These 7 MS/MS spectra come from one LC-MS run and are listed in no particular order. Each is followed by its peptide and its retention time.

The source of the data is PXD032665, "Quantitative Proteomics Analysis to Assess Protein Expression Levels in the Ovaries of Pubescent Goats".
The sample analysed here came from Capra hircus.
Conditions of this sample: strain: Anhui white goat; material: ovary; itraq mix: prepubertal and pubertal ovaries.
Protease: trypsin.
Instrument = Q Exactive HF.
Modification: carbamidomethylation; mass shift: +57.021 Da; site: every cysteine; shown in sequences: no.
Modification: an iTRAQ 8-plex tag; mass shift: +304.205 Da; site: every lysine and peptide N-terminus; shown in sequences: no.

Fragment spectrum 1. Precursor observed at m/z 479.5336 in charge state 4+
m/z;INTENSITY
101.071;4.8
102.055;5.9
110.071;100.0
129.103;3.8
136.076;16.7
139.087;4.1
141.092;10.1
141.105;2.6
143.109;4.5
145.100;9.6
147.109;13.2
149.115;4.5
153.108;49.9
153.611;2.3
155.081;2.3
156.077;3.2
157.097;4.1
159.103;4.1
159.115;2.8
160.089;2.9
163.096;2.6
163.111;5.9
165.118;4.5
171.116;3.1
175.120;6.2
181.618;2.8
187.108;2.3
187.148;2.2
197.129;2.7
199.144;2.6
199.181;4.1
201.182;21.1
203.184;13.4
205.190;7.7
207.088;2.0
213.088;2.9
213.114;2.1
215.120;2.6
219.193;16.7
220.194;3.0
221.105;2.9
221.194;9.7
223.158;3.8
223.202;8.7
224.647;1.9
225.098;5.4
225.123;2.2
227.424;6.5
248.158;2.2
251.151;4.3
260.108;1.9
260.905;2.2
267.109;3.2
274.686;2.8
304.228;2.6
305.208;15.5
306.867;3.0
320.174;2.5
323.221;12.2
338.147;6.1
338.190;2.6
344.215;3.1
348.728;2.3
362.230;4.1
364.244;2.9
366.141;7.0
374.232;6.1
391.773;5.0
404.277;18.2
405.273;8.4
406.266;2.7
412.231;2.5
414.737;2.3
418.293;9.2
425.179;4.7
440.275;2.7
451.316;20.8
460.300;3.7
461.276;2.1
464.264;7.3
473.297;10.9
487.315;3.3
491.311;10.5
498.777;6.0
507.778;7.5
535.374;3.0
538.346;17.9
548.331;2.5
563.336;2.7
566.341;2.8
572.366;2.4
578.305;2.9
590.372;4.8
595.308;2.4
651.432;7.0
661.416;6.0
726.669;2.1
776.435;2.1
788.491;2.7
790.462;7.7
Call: VSVAEHSLHLSK
Match confidence: 99%
Assigned peaks: {"imm. E": 102.055, "imm. H": 110.071, "AEH internal": 338.147, "b1": 404.277, "AEHS internal": 425.179, "y1": 451.316, "b6^2": 464.264, "b2-H2O": 473.297, "b2": 491.311, "b7-H2O^2": 498.777, "b7^2": 507.778, "y2": 538.346, "y7^2": 563.336, "b3-H2O": 572.366, "y3": 651.432, "b4": 661.416, "y4": 788.491, "b5": 790.462}
Elution time: 36.6 minutes

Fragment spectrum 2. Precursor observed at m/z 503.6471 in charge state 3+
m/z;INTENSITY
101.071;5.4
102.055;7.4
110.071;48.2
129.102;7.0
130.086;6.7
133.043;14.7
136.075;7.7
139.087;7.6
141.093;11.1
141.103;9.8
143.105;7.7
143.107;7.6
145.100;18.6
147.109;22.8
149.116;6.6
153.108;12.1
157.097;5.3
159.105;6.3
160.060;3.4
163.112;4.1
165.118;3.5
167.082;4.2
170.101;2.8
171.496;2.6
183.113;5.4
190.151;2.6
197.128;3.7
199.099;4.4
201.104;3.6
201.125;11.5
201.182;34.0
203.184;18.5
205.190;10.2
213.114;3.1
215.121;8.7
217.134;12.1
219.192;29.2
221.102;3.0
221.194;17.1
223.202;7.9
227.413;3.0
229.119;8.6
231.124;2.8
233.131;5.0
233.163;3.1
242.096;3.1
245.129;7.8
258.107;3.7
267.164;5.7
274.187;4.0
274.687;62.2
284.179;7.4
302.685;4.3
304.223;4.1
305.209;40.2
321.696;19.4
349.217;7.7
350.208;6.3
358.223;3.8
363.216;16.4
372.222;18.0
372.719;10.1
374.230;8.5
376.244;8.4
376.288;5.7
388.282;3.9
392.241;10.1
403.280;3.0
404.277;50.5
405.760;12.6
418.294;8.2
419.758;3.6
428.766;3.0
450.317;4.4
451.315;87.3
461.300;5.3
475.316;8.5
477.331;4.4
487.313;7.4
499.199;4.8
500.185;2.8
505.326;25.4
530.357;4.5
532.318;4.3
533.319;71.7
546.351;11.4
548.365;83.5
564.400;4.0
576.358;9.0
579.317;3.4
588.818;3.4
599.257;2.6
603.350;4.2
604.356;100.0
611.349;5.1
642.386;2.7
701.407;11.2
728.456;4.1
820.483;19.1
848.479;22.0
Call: VEAPFIPK
Match confidence: 99%
Assigned peaks: {"imm. E": 102.055, "y2^2": 274.687, "cleaved tag": 305.209, "b1": 404.277, "y1": 451.315, "a2": 505.326, "y2-H2O": 530.357, "b2": 533.319, "y2": 548.365, "a3": 576.358, "b3": 604.356, "b4": 701.407, "a5": 820.483, "b5": 848.479}
Elution time: 43.8 minutes

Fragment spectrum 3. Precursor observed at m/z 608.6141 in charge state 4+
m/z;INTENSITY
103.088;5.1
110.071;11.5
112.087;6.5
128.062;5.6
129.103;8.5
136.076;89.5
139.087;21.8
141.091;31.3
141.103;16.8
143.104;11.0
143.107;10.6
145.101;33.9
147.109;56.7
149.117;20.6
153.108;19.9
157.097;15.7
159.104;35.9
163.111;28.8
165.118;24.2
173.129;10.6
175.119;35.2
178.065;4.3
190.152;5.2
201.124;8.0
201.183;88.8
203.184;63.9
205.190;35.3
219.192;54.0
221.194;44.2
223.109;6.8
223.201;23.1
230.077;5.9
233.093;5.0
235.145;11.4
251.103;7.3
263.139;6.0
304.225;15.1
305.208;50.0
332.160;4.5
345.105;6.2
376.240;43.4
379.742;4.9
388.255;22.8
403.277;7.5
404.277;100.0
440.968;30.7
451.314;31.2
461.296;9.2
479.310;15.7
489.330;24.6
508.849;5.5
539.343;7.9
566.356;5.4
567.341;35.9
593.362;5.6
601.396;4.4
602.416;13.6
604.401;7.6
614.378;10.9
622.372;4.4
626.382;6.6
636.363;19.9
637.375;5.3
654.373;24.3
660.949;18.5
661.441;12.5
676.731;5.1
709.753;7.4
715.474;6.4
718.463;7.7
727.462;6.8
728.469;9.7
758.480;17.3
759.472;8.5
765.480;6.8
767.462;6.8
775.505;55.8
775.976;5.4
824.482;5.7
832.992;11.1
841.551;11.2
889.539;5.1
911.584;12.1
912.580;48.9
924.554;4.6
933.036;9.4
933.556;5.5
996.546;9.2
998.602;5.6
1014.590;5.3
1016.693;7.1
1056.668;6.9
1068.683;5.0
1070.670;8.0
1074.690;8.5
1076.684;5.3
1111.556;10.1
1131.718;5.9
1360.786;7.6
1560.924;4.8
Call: VYSLNDDLKPAKR
Match confidence: 99%
Assigned peaks: {"imm. R-NH3": 112.087, "imm. Y": 136.076, "y1": 175.119, "NDD internal": 345.105, "y4-NH3^2": 379.742, "y4^2": 388.255, "y5^3": 403.277, "b1": 404.277, "y6^3": 440.968, "y7^3": 479.310, "a2": 539.343, "b2": 567.341, "y10^3": 593.362, "KPA internal": 601.396, "y5^2": 604.401, "y11^3": 622.372, "a3": 626.382, "b3-H2O": 636.363, "b3": 654.373, "y6^2": 660.949, "y3-NH3": 661.441, "y12^3": 676.731, "y7^2": 718.463, "y4-NH3": 758.480, "b4": 767.462, "y4": 775.505, "y8^2": 775.976, "y9-NH3^2": 824.482, "y9^2": 832.992, "y10^2": 889.539, "y11-NH3^2": 924.554, "b6": 996.546, "y12^2": 1014.590, "b7": 1111.556}
Elution time: 34.9 minutes

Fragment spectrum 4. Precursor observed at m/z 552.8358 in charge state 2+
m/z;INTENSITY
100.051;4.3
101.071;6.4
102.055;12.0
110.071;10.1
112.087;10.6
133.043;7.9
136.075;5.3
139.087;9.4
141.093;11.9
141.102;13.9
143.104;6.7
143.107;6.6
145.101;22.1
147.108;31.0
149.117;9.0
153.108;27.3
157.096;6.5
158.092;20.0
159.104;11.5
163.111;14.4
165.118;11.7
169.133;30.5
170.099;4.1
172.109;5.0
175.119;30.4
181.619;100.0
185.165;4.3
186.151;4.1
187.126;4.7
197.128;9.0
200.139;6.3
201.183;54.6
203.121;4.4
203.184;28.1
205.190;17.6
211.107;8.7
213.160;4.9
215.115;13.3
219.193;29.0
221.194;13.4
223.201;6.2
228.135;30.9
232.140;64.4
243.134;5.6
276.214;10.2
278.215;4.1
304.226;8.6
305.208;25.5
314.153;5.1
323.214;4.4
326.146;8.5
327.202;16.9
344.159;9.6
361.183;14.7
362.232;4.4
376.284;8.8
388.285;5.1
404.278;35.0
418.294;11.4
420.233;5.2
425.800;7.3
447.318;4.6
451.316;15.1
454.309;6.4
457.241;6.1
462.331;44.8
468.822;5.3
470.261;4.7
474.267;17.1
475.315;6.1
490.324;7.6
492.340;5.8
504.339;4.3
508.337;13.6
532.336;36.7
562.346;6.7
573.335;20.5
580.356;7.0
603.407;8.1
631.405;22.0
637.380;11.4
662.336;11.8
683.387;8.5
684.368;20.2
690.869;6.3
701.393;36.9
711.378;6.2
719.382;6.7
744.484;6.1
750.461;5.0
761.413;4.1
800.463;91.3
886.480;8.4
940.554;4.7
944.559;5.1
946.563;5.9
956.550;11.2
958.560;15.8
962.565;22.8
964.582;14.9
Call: VQVIEGR
Match confidence: 99%
Assigned peaks: {"imm. Q": 101.071, "imm. E": 102.055, "imm. R-NH3": 112.087, "y1-NH3": 158.092, "y1": 175.119, "y2-NH3": 215.115, "y2": 232.140, "y3-NH3": 344.159, "y3": 361.183, "a1": 376.284, "b1": 404.278, "y4-NH3": 457.241, "QVIE internal": 470.261, "y4": 474.267, "a2": 504.339, "b2": 532.336, "y5": 573.335, "a3": 603.407, "b3": 631.405, "y6-H2O": 683.387, "y6-NH3": 684.368, "y6": 701.393, "b4": 744.484}
Elution time: 33.1 minutes

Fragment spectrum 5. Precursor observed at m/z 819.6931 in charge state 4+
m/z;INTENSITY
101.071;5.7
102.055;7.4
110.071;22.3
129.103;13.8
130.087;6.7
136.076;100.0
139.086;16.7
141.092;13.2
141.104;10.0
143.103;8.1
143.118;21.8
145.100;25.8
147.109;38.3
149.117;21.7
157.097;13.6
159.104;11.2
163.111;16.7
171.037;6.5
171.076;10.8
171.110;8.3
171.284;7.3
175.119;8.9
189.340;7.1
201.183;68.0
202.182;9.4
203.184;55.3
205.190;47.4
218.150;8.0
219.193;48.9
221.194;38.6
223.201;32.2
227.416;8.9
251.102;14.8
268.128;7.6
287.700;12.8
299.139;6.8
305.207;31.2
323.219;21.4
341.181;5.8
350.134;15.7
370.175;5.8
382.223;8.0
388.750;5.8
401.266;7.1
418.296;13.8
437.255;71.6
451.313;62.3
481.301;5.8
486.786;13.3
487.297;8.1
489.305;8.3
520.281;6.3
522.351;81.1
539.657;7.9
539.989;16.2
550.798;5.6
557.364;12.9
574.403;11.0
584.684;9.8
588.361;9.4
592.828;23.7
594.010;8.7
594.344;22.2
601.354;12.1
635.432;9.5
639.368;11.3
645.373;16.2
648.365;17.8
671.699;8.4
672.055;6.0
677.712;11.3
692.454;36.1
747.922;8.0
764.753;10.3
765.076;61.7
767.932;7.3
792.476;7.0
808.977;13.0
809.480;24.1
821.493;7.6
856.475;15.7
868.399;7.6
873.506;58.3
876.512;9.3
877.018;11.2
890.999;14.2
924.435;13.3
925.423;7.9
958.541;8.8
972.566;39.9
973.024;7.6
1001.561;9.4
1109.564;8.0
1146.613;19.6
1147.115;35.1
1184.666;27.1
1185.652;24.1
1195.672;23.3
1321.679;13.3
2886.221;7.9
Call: LRPSDVPDKYYSFDYEGIAK
Match confidence: 99%
Assigned peaks: {"imm. E": 102.055, "imm. Y": 136.076, "b2^2": 287.700, "SFD internal": 350.134, "b1": 418.296, "b5^2": 437.255, "y1": 451.313, "b6^2": 486.786, "y2": 522.351, "b9^3": 539.657, "b2-NH3": 557.364, "b2": 574.403, "b8^2": 592.828, "b10^3": 594.010, "y3": 635.432, "b11^3": 648.365, "y4": 692.454, "b14^3": 764.753, "b9^2": 808.977, "b9^2 M+1": 809.480, "y5": 821.493, "b5-NH3": 856.475, "b5": 873.506, "b6": 972.566, "b14^2": 1146.613, "b14^2 M+1": 1147.115, "b8": 1184.666}
Elution time: 44.2 minutes

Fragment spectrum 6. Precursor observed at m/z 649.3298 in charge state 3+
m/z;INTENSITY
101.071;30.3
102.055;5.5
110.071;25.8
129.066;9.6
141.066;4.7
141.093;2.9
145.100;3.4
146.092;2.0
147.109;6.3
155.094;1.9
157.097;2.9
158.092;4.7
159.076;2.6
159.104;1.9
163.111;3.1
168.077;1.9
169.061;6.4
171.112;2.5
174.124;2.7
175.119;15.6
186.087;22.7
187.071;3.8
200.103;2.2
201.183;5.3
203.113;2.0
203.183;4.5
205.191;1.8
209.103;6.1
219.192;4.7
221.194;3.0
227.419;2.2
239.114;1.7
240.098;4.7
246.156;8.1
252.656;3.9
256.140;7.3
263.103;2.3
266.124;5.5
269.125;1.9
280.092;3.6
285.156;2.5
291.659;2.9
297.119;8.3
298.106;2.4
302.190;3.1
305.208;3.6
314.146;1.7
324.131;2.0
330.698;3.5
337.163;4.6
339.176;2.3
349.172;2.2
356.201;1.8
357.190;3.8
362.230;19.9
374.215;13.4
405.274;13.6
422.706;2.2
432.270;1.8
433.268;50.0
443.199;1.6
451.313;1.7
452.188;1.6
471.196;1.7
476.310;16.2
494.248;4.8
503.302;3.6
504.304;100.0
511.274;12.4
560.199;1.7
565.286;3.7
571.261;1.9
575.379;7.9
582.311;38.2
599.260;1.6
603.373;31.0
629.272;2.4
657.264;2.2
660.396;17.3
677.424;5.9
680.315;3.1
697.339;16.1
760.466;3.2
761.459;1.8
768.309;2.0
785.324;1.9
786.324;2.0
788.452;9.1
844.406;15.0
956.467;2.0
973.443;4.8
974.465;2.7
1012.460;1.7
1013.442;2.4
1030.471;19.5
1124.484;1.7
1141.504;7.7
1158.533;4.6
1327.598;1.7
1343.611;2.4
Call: GAAVGQQGEFDAHQAR
Match confidence: 99%
Assigned peaks: {"imm. Q": 101.071, "imm. E": 102.055, "imm. H": 110.071, "VG internal": 157.097, "y1-NH3": 158.092, "GE-CO internal": 159.076, "GE-H2O internal": 169.061, "AV internal": 171.112, "y1": 175.119, "GQ internal": 186.087, "GE internal": 187.071, "QA internal": 200.103, "AH internal": 209.103, "y2": 246.156, "y4^2": 256.140, "FD internal": 263.103, "HQ internal": 266.124, "VGQ internal": 285.156, "y5^2": 291.659, "GQQ internal": 314.146, "DAH internal": 324.131, "AHQ internal": 337.163, "y6^2": 349.172, "y3-H2O": 356.201, "y3-NH3": 357.190, "b1": 362.230, "y3": 374.215, "a2": 405.274, "y7^2": 422.706, "b2": 433.268, "DAHQ internal": 452.188, "FDAH internal": 471.196, "a3": 476.310, "y4-NH3": 494.248, "b3": 504.304, "y4": 511.274, "y5-NH3": 565.286, "y10-NH3^2": 571.261, "a4": 575.379, "y5": 582.311, "b4": 603.373, "b5": 660.396, "y6-NH3": 680.315, "y6": 697.339, "a6": 760.466, "b6": 788.452, "y7": 844.406, "y8": 973.443, "y9-H2O": 1012.460, "y9-NH3": 1013.442, "y9": 1030.471, "y10-NH3": 1141.504, "y10": 1158.533, "y12": 1343.611}
Elution time: 25.4 minutes

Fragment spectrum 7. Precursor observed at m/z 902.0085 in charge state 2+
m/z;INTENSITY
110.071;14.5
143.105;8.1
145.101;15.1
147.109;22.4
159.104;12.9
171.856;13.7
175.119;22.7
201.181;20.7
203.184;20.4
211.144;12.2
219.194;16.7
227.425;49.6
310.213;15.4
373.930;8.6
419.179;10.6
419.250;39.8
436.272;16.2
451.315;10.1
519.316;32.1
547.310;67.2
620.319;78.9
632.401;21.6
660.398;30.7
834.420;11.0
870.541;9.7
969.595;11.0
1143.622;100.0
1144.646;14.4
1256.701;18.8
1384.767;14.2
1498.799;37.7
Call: NQLPLVVDAICTR
Match confidence: 99%
Assigned peaks: {"y1": 175.119, "LP internal": 211.144, "PLV internal": 310.213, "y3-NH3": 419.179, "b1": 419.250, "a2": 519.316, "b2": 547.310, "y5": 620.319, "a3": 632.401, "b3": 660.398, "y7": 834.420, "b5": 870.541, "b6": 969.595, "y10": 1143.622, "y11": 1256.701, "y12": 1384.767}
Elution time: 50.7 minutes